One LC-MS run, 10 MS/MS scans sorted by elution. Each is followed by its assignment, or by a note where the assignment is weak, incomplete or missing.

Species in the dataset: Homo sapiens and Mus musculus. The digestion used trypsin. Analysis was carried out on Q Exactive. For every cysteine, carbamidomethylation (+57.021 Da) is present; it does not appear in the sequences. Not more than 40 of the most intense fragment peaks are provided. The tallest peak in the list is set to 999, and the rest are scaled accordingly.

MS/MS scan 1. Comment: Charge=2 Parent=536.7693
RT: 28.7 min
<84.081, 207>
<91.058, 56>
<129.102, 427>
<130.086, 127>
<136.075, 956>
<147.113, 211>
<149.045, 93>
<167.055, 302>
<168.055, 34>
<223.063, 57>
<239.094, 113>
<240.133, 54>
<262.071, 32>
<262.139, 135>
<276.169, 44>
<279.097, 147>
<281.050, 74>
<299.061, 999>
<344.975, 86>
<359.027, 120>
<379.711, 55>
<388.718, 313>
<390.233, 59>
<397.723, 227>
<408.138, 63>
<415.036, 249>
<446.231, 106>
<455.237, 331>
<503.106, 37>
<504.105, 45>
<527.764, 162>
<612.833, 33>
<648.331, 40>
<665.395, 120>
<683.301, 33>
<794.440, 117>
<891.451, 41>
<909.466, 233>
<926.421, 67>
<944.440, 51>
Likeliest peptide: YN[Deamidated]EKFKDK
Estimated probability: 99%
Other contenders: none in contention
Modified residues: deamidation on N2; Calculated mass: 1071.5237 Da; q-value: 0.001; Measured neutral mass: 1071.524 Da
Explained peaks:
<84.081, 207> imm K-NH3
<91.058, 56> unknown
<129.102, 427> y1-H2O+
<130.086, 127> y1-NH3+
<136.075, 956> imm Y
<147.113, 211> y1+
<149.045, 93> unknown
<167.055, 302> unknown
<168.055, 34> unknown
<223.063, 57> unknown
<239.094, 113> unknown
<240.133, 54> unknown
<262.071, 32> b2-NH3+
<262.139, 135> y2+
<276.169, 44> int KF
<279.097, 147> b2+
<281.050, 74> unknown
<299.061, 999> unknown
<344.975, 86> unknown
<359.027, 120> unknown
<379.711, 55> unknown
<388.718, 313> y6-H2O++
<390.233, 59> y3+
<397.723, 227> y6++
<408.138, 63> b3+
<415.036, 249> unknown
<446.231, 106> y7-H2O++
<455.237, 331> y7++
<503.106, 37> unknown
<504.105, 45> unknown
<527.764, 162> parent-H2O++
<612.833, 33> unknown
<648.331, 40> unknown
<665.395, 120> y5+
<683.301, 33> b5+
<794.440, 117> y6+
<891.451, 41> y7-H2O+
<909.466, 233> y7+
<926.421, 67> b7+
<944.440, 51> unknown

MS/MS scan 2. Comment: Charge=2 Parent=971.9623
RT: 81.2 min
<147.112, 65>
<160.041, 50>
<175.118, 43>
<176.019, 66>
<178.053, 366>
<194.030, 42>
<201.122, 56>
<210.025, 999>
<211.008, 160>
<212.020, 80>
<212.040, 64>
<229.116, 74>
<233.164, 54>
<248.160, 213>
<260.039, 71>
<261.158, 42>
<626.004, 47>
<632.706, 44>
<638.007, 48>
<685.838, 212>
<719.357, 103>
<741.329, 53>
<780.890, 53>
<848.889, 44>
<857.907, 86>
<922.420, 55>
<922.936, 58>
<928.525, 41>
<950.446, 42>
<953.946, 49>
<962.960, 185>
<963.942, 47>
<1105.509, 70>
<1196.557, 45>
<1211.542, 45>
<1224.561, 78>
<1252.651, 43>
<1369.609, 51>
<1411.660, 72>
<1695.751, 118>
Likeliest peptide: VETTTSLENGGLPSSAETK and a sodium ion in place of a proton (+21.982 Da), position not fixed by the fragments
Estimated probability: 40%
Other contenders: none in contention
Measured neutral mass: 1941.910 Da
Explained peaks:
<147.112, 65> y1+
<160.041, 50> unknown
<175.118, 43> unknown
<176.019, 66> unknown
<178.053, 366> unknown
<194.030, 42> unknown
<201.122, 56> a2+
<210.025, 999> unknown
<211.008, 160> unknown
<212.020, 80> unknown
<212.040, 64> unknown
<229.116, 74> b2+
<233.164, 54> unknown
<248.160, 213> y2+
<260.039, 71> unknown
<261.158, 42> unknown
<626.004, 47> unknown
<632.706, 44> unknown
<638.007, 48> unknown
<685.838, 212> unknown
<719.357, 103> y7+
<741.329, 53> unknown
<780.890, 53> unknown
<848.889, 44> y17-H2O++
<857.907, 86> y17++
<922.420, 55> y18++
<922.936, 58> unknown
<928.525, 41> unknown
<950.446, 42> unknown
<953.946, 49> unknown
<962.960, 185> parent-H2O++
<963.942, 47> unknown
<1105.509, 70> unknown
<1196.557, 45> unknown
<1211.542, 45> y12+
<1224.561, 78> b12+
<1252.651, 43> unknown
<1369.609, 51> unknown
<1411.660, 72> y14+
<1695.751, 118> b17+

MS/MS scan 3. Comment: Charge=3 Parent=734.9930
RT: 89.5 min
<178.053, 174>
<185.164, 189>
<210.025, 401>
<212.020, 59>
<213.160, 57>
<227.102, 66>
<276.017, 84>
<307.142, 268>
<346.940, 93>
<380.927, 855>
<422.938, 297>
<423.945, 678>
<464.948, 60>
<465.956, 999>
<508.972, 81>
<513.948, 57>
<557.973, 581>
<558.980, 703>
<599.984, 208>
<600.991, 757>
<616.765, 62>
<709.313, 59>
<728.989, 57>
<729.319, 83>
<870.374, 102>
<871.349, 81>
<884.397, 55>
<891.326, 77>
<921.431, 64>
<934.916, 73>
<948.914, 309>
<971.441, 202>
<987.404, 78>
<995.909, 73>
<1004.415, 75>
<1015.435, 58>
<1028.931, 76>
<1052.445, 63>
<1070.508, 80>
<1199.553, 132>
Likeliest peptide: no peptide assigned
Measured neutral mass: 2201.957 Da

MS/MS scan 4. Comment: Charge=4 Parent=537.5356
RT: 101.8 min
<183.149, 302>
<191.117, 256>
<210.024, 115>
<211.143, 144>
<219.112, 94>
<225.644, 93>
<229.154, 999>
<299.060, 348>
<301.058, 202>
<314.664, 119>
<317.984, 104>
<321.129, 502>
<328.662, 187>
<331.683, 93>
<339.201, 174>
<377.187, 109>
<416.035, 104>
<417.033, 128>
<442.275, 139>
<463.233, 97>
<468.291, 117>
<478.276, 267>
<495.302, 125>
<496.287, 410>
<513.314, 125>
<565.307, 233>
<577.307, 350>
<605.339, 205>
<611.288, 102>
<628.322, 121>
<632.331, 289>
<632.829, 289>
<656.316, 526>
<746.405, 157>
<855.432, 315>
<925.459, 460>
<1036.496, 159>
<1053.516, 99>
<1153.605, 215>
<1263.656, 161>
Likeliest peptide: ERPLCPLQPQNRDWKPL
Estimated probability: 90%
Other contenders: none in contention
Modified residues: only the fixed ones; Calculated mass: 2146.1106 Da; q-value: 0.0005; Measured neutral mass: 2146.113 Da
Explained peaks:
<183.149, 302> unknown
<191.117, 256> unknown
<210.024, 115> unknown
<211.143, 144> y2-H2O+
<219.112, 94> unknown
<225.644, 93> unknown
<229.154, 999> y2+
<299.060, 348> unknown
<301.058, 202> unknown
<314.664, 119> unknown
<317.984, 104> unknown
<321.129, 502> unknown
<328.662, 187> b5++
<331.683, 93> unknown
<339.201, 174> int PLQ
<377.187, 109> b6++
<416.035, 104> unknown
<417.033, 128> unknown
<442.275, 139> unknown
<463.233, 97> unknown
<468.291, 117> a4+
<478.276, 267> b4-H2O+
<495.302, 125> unknown
<496.287, 410> b4+
<513.314, 125> unknown
<565.307, 233> unknown
<577.307, 350> y9++
<605.339, 205> unknown
<611.288, 102> int PQNRD
<628.322, 121> a5+
<632.331, 289> y10-H2O++
<632.829, 289> y10-NH3++
<656.316, 526> b5+
<746.405, 157> y12++
<855.432, 315> unknown
<925.459, 460> unknown
<1036.496, 159> unknown
<1053.516, 99> unknown
<1153.605, 215> y9+
<1263.656, 161> y10-H2O+

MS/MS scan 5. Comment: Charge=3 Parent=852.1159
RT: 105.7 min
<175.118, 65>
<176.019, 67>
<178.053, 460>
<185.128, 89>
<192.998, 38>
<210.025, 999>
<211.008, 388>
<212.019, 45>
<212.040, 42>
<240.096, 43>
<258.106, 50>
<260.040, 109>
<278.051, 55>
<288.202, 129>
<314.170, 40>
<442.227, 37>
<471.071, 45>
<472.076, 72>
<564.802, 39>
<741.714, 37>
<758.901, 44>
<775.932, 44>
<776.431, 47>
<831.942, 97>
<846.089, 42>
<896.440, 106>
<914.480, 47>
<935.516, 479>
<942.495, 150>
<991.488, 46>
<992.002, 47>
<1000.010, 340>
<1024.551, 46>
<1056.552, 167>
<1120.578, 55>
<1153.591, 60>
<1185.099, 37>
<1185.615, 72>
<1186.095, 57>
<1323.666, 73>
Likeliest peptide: ALEQLN[Deamidated]GFELAGRPMKVGHVTER at M+1
Estimated probability: 85%
Other contenders: none in contention
Modified residues: deamidation on N6; Calculated mass: 2552.3169 Da; Measured neutral mass: 2553.326 Da (M+1 peak)
Explained peaks:
<175.118, 65> y1+
<176.019, 67> unknown
<178.053, 460> unknown
<185.128, 89> b2+
<192.998, 38> unknown
<210.025, 999> unknown
<211.008, 388> unknown
<212.019, 45> unknown
<212.040, 42> unknown
<240.096, 43> unknown
<258.106, 50> unknown
<260.040, 109> unknown
<278.051, 55> unknown
<288.202, 129> unknown
<314.170, 40> b3+
<442.227, 37> b4+
<471.071, 45> unknown
<472.076, 72> unknown
<564.802, 39> unknown
<741.714, 37> unknown
<758.901, 44> unknown
<775.932, 44> y14++
<776.431, 47> y14++ isotope
<831.942, 97> y15-NH3++
<846.089, 42> unknown
<896.440, 106> unknown
<914.480, 47> unknown
<935.516, 479> unknown
<942.495, 150> y17++
<991.488, 46> y18-NH3++
<992.002, 47> unknown
<1000.010, 340> y18++
<1024.551, 46> unknown
<1056.552, 167> y9+
<1120.578, 55> y20++
<1153.591, 60> unknown
<1185.099, 37> y21++
<1185.615, 72> unknown
<1186.095, 57> unknown
<1323.666, 73> unknown

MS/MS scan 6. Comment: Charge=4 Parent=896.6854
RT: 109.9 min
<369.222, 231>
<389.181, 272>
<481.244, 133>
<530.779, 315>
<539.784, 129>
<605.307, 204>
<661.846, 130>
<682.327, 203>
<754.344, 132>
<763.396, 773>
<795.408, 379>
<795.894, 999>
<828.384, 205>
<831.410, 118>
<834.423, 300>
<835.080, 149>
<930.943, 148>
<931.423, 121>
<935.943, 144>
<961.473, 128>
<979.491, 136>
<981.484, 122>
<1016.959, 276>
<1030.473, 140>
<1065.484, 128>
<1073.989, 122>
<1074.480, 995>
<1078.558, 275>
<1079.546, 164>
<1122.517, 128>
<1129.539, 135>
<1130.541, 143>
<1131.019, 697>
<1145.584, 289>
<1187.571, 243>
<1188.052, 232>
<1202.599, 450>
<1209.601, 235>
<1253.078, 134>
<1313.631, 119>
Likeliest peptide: GRPNAADLPSVMLLN[Deamidated]GDCSENLKKEEGTSEPPR at M+1
Estimated probability: 90%
Other contenders: none in contention
Modified residues: deamidation on N15; Calculated mass: 3581.7090 Da; Measured neutral mass: 3582.712 Da (M+1 peak)
Explained peaks:
<369.222, 231> y3+
<389.181, 272> unknown
<481.244, 133> y4-NH3+
<530.779, 315> b11-H2O++
<539.784, 129> b11++
<605.307, 204> b12++
<661.846, 130> b13++
<682.327, 203> b7+
<754.344, 132> y20+++
<763.396, 773> unknown
<795.408, 379> b8+
<795.894, 999> b16-NH3++
<828.384, 205> unknown
<831.410, 118> unknown
<834.423, 300> unknown
<835.080, 149> unknown
<930.943, 148> y16++
<931.423, 121> unknown
<935.943, 144> unknown
<961.473, 128> b10-H2O+
<979.491, 136> b10+
<981.484, 122> unknown
<1016.959, 276> y18++
<1030.473, 140> unknown
<1065.484, 128> y19-H2O++
<1073.989, 122> unknown
<1074.480, 995> y19++
<1078.558, 275> b11+
<1079.546, 164> unknown
<1122.517, 128> y20-NH3++
<1129.539, 135> y10+
<1130.541, 143> y10+ isotope
<1131.019, 697> y20++
<1145.584, 289> unknown
<1187.571, 243> y21++
<1188.052, 232> unknown
<1202.599, 450> unknown
<1209.601, 235> b12+
<1253.078, 134> y22++
<1313.631, 119> unknown

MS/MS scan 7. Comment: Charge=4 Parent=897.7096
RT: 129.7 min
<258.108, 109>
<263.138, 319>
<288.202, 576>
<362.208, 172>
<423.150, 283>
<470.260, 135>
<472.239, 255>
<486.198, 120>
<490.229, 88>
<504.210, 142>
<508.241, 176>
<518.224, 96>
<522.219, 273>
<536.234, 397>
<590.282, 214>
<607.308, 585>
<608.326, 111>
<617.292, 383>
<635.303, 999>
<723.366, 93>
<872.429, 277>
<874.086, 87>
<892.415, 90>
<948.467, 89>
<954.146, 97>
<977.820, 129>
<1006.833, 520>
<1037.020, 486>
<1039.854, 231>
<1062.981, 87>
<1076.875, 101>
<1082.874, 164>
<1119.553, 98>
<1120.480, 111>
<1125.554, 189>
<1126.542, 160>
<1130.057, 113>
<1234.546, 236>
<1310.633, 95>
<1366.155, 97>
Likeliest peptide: VLEQVSAQLEECKGQTEQLELENSRLATDLR at M+1
Estimated probability: 60%
Other contenders: none in contention
Measured neutral mass: 3586.809 Da (M+1 peak)
Explained peaks:
<258.108, 109> unknown
<263.138, 319> unknown
<288.202, 576> y2+
<362.208, 172> unknown
<423.150, 283> unknown
<470.260, 135> b4+
<472.239, 255> int TEQL
<486.198, 120> unknown
<490.229, 88> unknown
<504.210, 142> unknown
<508.241, 176> unknown
<518.224, 96> unknown
<522.219, 273> unknown
<536.234, 397> unknown
<590.282, 214> unknown
<607.308, 585> unknown
<608.326, 111> unknown
<617.292, 383> unknown
<635.303, 999> unknown
<723.366, 93> unknown
<872.429, 277> unknown
<874.086, 87> unknown
<892.415, 90> unknown
<948.467, 89> unknown
<954.146, 97> y24+++
<977.820, 129> y25+++
<1006.833, 520> y26+++
<1037.020, 486> unknown
<1039.854, 231> y27+++
<1062.981, 87> unknown
<1076.875, 101> unknown
<1082.874, 164> unknown
<1119.553, 98> unknown
<1120.480, 111> unknown
<1125.554, 189> y29+++
<1126.542, 160> unknown
<1130.057, 113> unknown
<1234.546, 236> unknown
<1310.633, 95> unknown
<1366.155, 97> unknown

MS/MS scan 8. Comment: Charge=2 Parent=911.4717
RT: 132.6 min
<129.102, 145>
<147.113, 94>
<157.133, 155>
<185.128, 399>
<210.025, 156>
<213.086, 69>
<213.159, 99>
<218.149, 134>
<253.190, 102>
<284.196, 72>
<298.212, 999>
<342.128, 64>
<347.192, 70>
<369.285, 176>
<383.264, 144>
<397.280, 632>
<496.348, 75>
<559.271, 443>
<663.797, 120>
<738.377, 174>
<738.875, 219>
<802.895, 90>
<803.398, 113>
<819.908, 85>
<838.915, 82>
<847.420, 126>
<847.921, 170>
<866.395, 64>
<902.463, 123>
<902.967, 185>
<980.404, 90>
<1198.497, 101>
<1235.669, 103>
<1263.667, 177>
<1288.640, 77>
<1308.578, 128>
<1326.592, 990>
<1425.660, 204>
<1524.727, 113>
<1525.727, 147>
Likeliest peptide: ALIVVPYAEGVIPDEAK with a calcium ion in place of two protons (+37.947 Da) (unlocalised)
Estimated probability: 90%
Other contenders: none in contention
Measured neutral mass: 1820.929 Da
Explained peaks:
<129.102, 145> y1-H2O+
<147.113, 94> y1+
<157.133, 155> a2+
<185.128, 399> b2+
<210.025, 156> unknown
<213.086, 69> int PD
<213.159, 99> int IV
<218.149, 134> y2+
<253.190, 102> unknown
<284.196, 72> unknown
<298.212, 999> b3+
<342.128, 64> int PDE
<347.192, 70> y3+
<369.285, 176> a4+
<383.264, 144> unknown
<397.280, 632> b4+
<496.348, 75> b5+
<559.271, 443> y5+
<663.797, 120> y12++
<738.377, 174> unknown
<738.875, 219> unknown
<802.895, 90> unknown
<803.398, 113> unknown
<819.908, 85> unknown
<838.915, 82> unknown
<847.420, 126> unknown
<847.921, 170> unknown
<866.395, 64> unknown
<902.463, 123> parent-H2O++
<902.967, 185> parent-H2O++ isotope
<980.404, 90> unknown
<1198.497, 101> unknown
<1235.669, 103> a12+
<1263.667, 177> b12+
<1288.640, 77> unknown
<1308.578, 128> y12-H2O+
<1326.592, 990> y12+
<1425.660, 204> y13+
<1524.727, 113> y14+
<1525.727, 147> y14+ isotope

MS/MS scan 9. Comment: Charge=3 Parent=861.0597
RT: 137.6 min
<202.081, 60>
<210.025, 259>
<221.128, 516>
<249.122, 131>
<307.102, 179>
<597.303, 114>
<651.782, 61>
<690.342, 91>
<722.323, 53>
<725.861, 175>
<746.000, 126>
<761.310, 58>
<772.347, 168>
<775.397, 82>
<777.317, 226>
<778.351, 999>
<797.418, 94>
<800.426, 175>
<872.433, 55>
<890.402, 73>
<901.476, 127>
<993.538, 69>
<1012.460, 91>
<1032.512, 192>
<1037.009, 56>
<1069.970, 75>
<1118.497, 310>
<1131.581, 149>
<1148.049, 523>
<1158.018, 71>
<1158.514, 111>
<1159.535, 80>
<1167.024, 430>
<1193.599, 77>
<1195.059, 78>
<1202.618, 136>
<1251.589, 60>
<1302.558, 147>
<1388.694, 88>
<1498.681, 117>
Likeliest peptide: no peptide assigned
Measured neutral mass: 2580.157 Da

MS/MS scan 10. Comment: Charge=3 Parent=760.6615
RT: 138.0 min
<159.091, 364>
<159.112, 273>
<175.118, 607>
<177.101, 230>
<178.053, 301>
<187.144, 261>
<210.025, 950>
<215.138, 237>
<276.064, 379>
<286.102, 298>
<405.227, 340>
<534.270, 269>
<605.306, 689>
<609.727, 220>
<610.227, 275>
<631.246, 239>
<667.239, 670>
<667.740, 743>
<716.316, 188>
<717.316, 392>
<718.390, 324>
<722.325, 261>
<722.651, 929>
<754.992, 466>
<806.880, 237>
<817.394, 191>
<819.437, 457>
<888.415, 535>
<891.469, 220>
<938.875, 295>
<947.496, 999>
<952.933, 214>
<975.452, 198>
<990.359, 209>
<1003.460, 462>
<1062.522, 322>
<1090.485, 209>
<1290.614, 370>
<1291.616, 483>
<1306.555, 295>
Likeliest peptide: DCTEYAVLPMDGATLAEVMR with a calcium ion in place of two protons (+37.947 Da); the site is not settled
Estimated probability: 90%
Other contenders: none in contention
Measured neutral mass: 2278.963 Da
Explained peaks:
<159.091, 364> unknown
<159.112, 273> unknown
<175.118, 607> y1+
<177.101, 230> unknown
<178.053, 301> unknown
<187.144, 261> unknown
<210.025, 950> unknown
<215.138, 237> unknown
<276.064, 379> b2+
<286.102, 298> unknown
<405.227, 340> y3+
<534.270, 269> y4+
<605.306, 689> y5+
<609.727, 220> unknown
<610.227, 275> unknown
<631.246, 239> unknown
<667.239, 670> unknown
<667.740, 743> unknown
<716.316, 188> unknown
<717.316, 392> unknown
<718.390, 324> y6+
<722.325, 261> unknown
<722.651, 929> unknown
<754.992, 466> unknown
<806.880, 237> unknown
<817.394, 191> unknown
<819.437, 457> y7+
<888.415, 535> unknown
<891.469, 220> unknown
<938.875, 295> unknown
<947.496, 999> y9+
<952.933, 214> unknown
<975.452, 198> unknown
<990.359, 209> b8+
<1003.460, 462> unknown
<1062.522, 322> y10+
<1090.485, 209> unknown
<1290.614, 370> y12+
<1291.616, 483> y12+ isotope
<1306.555, 295> unknown